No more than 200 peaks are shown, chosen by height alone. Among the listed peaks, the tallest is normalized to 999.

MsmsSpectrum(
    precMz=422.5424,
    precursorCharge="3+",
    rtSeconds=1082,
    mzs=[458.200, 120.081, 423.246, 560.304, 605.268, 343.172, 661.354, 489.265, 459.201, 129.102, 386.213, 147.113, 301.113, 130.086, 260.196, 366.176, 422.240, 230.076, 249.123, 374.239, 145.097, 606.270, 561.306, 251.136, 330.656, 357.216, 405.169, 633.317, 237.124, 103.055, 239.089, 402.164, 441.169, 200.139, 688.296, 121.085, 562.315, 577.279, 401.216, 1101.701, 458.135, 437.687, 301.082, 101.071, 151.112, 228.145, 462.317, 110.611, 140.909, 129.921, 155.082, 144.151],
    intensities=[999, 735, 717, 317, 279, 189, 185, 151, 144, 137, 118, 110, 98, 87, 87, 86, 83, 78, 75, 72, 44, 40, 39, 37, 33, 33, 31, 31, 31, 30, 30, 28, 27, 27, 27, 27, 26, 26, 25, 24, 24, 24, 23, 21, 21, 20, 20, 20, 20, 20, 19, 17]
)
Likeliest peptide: RADDFTADNLK, confident
Calculated monoisotopic mass: 1264.6048 Da | Error: +0.5 ppm | Intensity explained: 71% | Taxon: Clostridioides difficile | Neutral mass: 1264.605 Da | Stretches of unproven order: R1-A2
Fragment matches: 147.113 y1 +K, 260.196 y2 +L, 374.239 y3 +N, 489.265 y4 +D, 560.304 y5 +A, 661.354 y6 +T, 228.145 b2 +RA, 343.172 b3 +D, 458.200 b4 +D, 605.268 b5 +F, 129.102 y1-H2O, 130.086 y1-NH3, 357.216 y3-NH3, 441.169 b4-NH3, 437.687 b8-H2O²⁺, 230.076 int. DN, 249.123 int. FT, 301.113 int. ADN, 402.164 int. TADN, 120.081 imm. F, 121.085 imm. F 13C, 459.201 b4 13C, 561.306 y5 13C, 606.270 b5 13C

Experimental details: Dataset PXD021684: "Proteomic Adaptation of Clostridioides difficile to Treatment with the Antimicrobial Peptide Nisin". The biological source of the sample is Clostridioides difficile 630. Sonication lysis, membrane enrichment by ultracentrifugation with high-salt/carbonate washes, cytosolic supernatant; SDS-PAGE, lanes cut into slices, in-gel trypsin digestion; nanoLC C18 80 min gradient; cytosol on LTQ Orbitrap XL top5, membrane on Q Exactive top10. Conditions of this sample: strain: 630Δerm; genotype: wild type; material: cells; medium: brain heart infusion; treatment: none (control, before nisin); time: 0 min; extract: membrane fraction; method: Q Exactive, top10 DDA. The enzyme used for digestion was trypsin. The method of fragmentation was HCD.